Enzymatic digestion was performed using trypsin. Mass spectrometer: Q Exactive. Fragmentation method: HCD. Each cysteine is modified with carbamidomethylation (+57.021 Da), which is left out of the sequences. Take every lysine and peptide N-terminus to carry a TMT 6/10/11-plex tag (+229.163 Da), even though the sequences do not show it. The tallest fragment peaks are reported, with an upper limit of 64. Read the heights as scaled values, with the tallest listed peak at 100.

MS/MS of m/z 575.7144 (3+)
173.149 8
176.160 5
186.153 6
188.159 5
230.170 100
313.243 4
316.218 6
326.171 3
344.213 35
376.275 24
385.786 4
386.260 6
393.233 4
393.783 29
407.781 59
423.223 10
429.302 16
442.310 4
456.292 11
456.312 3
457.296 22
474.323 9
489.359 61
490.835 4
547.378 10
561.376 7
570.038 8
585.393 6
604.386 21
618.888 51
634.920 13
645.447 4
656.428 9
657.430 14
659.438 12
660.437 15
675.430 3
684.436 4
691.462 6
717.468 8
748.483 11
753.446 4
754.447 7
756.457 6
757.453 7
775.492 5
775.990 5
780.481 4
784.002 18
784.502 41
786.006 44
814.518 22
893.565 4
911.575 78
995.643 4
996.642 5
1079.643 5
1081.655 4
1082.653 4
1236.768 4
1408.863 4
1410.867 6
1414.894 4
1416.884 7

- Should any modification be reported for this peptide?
  Nope.

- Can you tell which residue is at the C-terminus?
  That is lysine (K).

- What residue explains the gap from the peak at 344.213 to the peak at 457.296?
  A difference of 113.083 is observed; it matches leucine or isoleucine (L/I), residue mass 113.084.

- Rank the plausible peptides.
  NIKPPLDLK
Match confidence: almost certain

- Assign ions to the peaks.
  {"whole tag": 230.170, "y6": 911.575, "y2": 489.359, "b3++": 407.781, "b7++": 618.888, "b1": 344.213, "y1": 376.275, "y5": 814.518, "b2": 457.296, "y3": 604.386, "a2": 429.302, "y7++": 634.920, "y6++": 456.292, "internal PPLD": 423.223, "y4": 717.468, "parent-NH3+++": 570.038, "b6++": 561.376, "a1": 316.218, "y8++": 691.462, "y6-H2O": 893.565, "b7": 1236.768, "b8++": 675.430, "b4++": 456.312, "internal PLD": 326.171}